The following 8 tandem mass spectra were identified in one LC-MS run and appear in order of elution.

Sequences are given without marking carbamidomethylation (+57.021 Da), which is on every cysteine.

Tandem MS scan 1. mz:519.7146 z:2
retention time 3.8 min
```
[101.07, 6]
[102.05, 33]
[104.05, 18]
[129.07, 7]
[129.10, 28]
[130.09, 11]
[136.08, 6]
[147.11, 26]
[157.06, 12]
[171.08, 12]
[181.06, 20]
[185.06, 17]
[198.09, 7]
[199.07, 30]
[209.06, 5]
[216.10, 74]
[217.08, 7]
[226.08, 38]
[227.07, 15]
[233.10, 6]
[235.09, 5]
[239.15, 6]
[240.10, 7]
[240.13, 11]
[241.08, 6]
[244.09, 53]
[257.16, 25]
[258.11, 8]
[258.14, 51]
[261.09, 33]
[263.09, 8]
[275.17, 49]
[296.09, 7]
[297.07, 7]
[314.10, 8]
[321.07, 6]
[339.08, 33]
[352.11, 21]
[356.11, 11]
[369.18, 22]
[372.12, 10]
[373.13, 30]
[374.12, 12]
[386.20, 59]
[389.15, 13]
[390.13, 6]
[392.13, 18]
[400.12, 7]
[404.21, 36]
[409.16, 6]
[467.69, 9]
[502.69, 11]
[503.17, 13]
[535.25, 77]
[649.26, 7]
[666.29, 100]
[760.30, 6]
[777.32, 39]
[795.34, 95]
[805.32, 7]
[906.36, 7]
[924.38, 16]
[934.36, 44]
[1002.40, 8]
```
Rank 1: NEEMMEQK [confident]
Formula: C40H67N11O17S2
Share of listed intensity explained: 74%
Bonds covered: 7 of 7
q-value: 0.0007
Labelled peaks:
ion	m/z
y1	147.11
y2	275.17
y3	404.21
y4	535.25
y5	666.29
y6	795.34
y7	924.38
b2	244.09
b3	373.13
y1-H2O	129.10
y1-NH3	130.09
y2-H2O	257.16
y2-NH3	258.14
y3-H2O	386.20
y5-NH3	649.26
y6-H2O	777.32
y7-H2O	906.36
b2-H2O	226.08
b2-NH3	227.07
b3-NH3	356.11
a2	216.10
int EM-CO	233.10
int MM-CO	235.09
int EQ-H2O	240.10
int EQ	258.11
int EM	261.09
int MM	263.09
int EEM-H2O	372.12
int EMM-H2O	374.12
int MEQ	389.15
int EEM	390.13
int EMM	392.13
imm(Q)	101.07
imm(E)	102.05
imm(M)	104.05

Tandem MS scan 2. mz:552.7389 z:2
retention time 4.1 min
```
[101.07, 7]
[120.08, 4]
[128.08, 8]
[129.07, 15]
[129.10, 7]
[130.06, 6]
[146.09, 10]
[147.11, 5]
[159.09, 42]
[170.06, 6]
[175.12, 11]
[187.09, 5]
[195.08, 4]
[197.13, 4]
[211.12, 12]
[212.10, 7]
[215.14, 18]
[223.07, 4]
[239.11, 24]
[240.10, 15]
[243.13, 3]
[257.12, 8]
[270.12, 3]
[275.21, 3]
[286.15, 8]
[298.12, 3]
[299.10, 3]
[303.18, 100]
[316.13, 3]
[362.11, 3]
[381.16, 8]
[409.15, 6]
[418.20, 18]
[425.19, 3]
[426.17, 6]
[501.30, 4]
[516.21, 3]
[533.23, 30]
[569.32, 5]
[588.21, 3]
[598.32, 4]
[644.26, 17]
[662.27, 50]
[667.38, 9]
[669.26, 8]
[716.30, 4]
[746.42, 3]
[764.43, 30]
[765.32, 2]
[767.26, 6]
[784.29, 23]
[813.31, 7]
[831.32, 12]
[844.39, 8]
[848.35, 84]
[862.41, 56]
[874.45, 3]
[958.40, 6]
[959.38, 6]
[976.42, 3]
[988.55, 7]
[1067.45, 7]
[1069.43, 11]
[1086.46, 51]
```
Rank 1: QQWEDDQR [confident]
Formula: C45H65N15O18
Share of listed intensity explained: 57%
Bonds covered: 7 of 7
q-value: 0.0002
Labelled peaks:
ion	m/z
y1	175.12
y2	303.18
y3	418.20
y4	533.23
y5	662.27
y6	848.35
y7	976.42
b2	257.12
y2-NH3	286.15
y4-NH3	516.21
y5-H2O	644.26
y6-NH3	831.32
y7-H2O	958.40
y7-NH3	959.38
b2-H2O	239.11
b2-NH3	240.10
b3-H2O	425.19
b3-NH3	426.17
b5-H2O	669.26
b6-H2O	784.29
a1	101.07
int WE-H2O	298.12
int WE	316.13
imm(W)	159.09

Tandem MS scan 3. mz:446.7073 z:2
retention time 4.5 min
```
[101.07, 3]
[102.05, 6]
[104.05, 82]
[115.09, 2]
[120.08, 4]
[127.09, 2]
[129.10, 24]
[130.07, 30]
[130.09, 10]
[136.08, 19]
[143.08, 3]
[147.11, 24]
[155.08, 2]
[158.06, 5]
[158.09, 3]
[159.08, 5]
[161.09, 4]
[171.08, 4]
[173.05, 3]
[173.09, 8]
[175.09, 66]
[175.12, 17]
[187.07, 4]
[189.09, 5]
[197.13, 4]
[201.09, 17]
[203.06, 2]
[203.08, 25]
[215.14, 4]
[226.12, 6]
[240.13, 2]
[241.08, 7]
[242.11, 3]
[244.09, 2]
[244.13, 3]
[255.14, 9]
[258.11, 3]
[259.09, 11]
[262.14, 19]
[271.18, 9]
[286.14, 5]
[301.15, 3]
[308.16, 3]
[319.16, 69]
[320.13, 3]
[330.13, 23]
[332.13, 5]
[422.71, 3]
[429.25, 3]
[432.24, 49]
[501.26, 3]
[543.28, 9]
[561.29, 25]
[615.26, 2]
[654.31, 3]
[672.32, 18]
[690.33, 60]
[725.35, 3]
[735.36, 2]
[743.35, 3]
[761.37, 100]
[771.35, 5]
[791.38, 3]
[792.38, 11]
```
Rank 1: MAEEIGDK [confident]
Formula: C36H61N9O15S
Share of listed intensity explained: 77%
Bonds covered: 7 of 7
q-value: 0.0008
Labelled peaks:
ion	m/z
y1	147.11
y2	262.14
y3	319.16
y4	432.24
y5	561.29
y6	690.33
y7	761.37
b2	203.08
b3	332.13
y1-H2O	129.10
y1-NH3	130.09
y2-H2O	244.13
y3-H2O	301.15
y5-H2O	543.28
y6-H2O	672.32
y7-H2O	743.35
a2	175.09
int GD	173.05
int AE-CO	173.09
int AE	201.09
int EE-H2O	241.08
int EE	259.09
int IGD	286.14
int AEE	330.13
imm(E)	102.05
imm(M)	104.05

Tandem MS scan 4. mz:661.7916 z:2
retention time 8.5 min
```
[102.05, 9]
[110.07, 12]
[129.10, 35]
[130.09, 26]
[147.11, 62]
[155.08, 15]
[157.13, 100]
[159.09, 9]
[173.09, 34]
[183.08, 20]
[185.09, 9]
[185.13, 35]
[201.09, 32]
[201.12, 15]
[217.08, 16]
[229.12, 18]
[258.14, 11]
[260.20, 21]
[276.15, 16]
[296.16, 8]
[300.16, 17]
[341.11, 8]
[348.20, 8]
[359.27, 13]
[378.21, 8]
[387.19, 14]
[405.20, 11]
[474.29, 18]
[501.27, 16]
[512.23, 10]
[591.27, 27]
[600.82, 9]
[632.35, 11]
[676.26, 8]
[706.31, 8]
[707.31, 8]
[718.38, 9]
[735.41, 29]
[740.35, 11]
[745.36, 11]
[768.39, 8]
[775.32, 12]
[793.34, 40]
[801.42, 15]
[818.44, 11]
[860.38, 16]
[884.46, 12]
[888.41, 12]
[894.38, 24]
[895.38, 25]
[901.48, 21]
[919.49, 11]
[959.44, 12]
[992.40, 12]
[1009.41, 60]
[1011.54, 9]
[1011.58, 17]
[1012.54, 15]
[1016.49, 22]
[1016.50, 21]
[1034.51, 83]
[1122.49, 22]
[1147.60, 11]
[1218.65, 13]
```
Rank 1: EALDTSDWEEK [confident]
Formula: C56H83N13O24
Share of listed intensity explained: 42%
Bonds covered: 9 of 10
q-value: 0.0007
Labelled peaks:
ion	m/z
y1	147.11
y2	276.15
y3	405.20
y4	591.27
y5	706.31
y6	793.34
y7	894.38
y8	1009.41
y9	1122.49
b2	201.09
y1-H2O	129.10
y1-NH3	130.09
y2-H2O	258.14
y3-H2O	387.19
y6-H2O	775.32
b2-H2O	183.08
b3-H2O	296.16
b5-H2O	512.23
a1	102.05
a2	173.09
int ALD	300.16
imm(W)	159.09
y7 iso1	895.38

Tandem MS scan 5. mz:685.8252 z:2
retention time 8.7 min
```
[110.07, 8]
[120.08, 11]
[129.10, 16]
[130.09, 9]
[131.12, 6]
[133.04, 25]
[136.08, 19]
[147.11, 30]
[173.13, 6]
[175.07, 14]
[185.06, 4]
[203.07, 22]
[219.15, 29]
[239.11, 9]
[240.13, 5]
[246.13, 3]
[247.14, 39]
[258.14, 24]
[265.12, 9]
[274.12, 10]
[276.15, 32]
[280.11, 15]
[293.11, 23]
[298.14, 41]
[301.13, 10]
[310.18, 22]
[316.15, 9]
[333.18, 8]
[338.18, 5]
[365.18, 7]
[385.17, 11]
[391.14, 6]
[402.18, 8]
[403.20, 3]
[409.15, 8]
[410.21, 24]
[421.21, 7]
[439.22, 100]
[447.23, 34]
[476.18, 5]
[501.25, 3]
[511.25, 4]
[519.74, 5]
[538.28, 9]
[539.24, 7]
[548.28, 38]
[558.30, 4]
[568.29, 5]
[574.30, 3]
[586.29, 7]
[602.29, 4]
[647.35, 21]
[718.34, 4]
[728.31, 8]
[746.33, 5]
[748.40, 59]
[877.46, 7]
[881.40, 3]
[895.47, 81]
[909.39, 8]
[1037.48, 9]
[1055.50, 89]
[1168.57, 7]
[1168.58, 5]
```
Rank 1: DSLCFTVTHYK [confident]
Formula: C61H91N15O19S
Share of listed intensity explained: 60%
Bonds covered: 9 of 10
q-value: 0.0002
Labelled peaks:
ion	m/z
y1	147.11
y2	310.18
y3	447.23
y4	548.28
y5	647.35
y6	748.40
y7	895.47
y8	1055.50
y9	1168.58
b2	203.07
b3	316.15
b4	476.18
y1-H2O	129.10
y1-NH3	130.09
y7-H2O	877.46
y8-H2O	1037.48
y8-NH3(2+)	519.74
b2-H2O	185.06
b3-H2O	298.14
a2	175.07
int TH	239.11
int LC-CO	246.13
int LC	274.12
int HY	301.13
int VTH	338.18
int CFT-H2O	391.14
int THY	402.18
int CFT	409.15
int VTHY	501.25
imm(H)	110.07
imm(F)	120.08
imm(C(cam))	133.04
imm(Y)	136.08

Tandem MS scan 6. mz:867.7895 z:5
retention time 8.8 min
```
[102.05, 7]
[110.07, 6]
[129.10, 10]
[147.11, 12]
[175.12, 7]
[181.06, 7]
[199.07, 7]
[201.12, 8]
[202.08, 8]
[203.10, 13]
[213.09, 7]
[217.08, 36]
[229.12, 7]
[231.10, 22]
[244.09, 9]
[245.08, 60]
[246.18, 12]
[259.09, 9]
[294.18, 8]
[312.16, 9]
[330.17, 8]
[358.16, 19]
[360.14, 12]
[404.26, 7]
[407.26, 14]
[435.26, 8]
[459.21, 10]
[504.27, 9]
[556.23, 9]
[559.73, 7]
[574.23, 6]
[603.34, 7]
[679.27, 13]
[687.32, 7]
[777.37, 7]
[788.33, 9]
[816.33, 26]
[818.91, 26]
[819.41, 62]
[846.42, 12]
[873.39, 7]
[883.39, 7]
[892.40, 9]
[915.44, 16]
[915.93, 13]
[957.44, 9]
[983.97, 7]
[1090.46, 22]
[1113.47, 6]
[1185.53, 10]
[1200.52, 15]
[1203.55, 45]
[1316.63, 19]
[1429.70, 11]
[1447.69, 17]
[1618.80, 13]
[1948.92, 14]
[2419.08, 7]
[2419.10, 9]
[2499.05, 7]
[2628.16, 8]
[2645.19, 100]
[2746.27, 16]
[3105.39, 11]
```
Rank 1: DELTDLDQSNVTEETPEGEEHHPVADTENKENEVEEVK [probable]
Formula: C178H276N48O78
Share of listed intensity explained: 56%
Bonds covered: 16 of 37
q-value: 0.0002
Labelled peaks:
ion	m/z
y1	147.11
y2	246.18
y4	504.27
y5	603.34
y7	846.42
y12	1447.69
y16(2+)	915.44
y17(2+)	983.97
y21	2419.10
y23	2645.19
y27	3105.39
b2	245.08
b3	358.16
b4	459.21
b5	574.23
b6	687.32
y1-H2O	129.10
y17-H2O	1948.92
y23-NH3	2628.16
b5-H2O	556.23
b10-H2O	1113.47
a2	217.08
a3	330.17
int VT	201.12
int SN	202.08
int TE-CO	203.10
int TE-H2O	213.09
int DL	229.12
int TE	231.10
int DQ	244.09
int EE	259.09
int TEE	360.14
int PEGEEH	679.27
imm(E)	102.05
imm(H)	110.07

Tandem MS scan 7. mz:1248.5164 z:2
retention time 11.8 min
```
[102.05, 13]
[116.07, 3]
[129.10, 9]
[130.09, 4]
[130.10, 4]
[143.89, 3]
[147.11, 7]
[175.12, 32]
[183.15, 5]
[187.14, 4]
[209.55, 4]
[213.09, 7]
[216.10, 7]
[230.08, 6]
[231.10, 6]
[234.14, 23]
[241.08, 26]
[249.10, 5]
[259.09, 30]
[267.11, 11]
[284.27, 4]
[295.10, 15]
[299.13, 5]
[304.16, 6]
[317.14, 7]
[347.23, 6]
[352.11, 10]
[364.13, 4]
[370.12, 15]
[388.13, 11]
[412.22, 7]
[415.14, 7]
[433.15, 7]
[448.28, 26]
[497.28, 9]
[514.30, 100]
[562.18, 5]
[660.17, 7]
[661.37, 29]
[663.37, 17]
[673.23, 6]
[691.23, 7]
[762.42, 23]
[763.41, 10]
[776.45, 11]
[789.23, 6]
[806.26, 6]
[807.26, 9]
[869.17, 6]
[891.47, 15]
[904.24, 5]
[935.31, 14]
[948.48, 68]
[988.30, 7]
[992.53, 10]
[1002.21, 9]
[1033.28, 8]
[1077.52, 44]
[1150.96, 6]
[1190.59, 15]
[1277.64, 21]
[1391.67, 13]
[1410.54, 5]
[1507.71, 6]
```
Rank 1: EEEEENDDDNSLEGETFPLER [confident]
Formula: C101H150N26O48
Share of listed intensity explained: 56%
Bonds covered: 12 of 20
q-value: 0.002
Labelled peaks:
ion	m/z
y1	175.12
y2	304.16
y4	514.30
y5	661.37
y6	762.42
y8	948.48
y9	1077.52
y10	1190.59
y11	1277.64
y12	1391.67
b2	259.09
b3	388.13
y4-NH3	497.28
b2-H2O	241.08
b3-H2O	370.12
a1	102.05
a2	231.10
int ND	230.08

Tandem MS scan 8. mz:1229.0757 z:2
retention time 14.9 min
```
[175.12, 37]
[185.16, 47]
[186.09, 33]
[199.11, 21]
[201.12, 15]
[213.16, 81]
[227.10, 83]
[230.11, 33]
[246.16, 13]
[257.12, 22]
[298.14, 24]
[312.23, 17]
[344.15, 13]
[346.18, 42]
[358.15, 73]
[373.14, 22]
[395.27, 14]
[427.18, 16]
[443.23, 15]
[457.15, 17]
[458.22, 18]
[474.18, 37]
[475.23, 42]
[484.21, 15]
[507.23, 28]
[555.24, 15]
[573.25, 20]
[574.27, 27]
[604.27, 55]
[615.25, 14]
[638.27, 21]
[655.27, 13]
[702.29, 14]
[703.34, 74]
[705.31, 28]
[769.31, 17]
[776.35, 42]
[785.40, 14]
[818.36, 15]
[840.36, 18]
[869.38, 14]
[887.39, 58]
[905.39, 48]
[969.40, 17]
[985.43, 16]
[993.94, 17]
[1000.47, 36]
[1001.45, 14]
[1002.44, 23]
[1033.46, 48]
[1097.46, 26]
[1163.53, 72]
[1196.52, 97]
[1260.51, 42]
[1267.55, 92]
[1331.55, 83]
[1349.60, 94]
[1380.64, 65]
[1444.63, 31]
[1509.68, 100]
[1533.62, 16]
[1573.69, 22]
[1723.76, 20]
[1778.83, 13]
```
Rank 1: LVVTQEDVELAYQEAMMNM[Oxidation]AR [probable] or LVVTQEDVELAYQEAMM[Oxidation]NMAR [unlikely]
The peaks do not settle the modification site.
Formula: C103H169N27O36S3
Share of listed intensity explained: 49%
Bonds covered: 13 of 20
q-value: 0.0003
Labelled peaks, assuming the first:
ion	m/z
y1	175.12
y2	246.16
y4	507.23
y5	638.27
y6	769.31
y7	840.36
y8	969.40
y10	1260.51
y11	1331.55
y12	1444.63
b2	213.16
b3	312.23
b7	785.40
y6-CH4SO	705.31
y7-CH4SO	776.35
y8-CH4SO	905.39
y10-CH4SO	1196.52
y11-CH4SO	1267.55
y12-CH4SO	1380.64
y13-CH4SO	1509.68
y20-H2O(2+)	1163.53
a2	185.16
int EDV	344.15
int QED	373.14
int VTQE	458.22
int TQED	474.18

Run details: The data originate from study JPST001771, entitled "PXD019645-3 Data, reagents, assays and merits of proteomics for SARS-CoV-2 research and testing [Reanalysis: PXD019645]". Sample conditions: material: cells. Proteolysis: trypsin. The spectra were recorded on Orbitrap Fusion Lumos.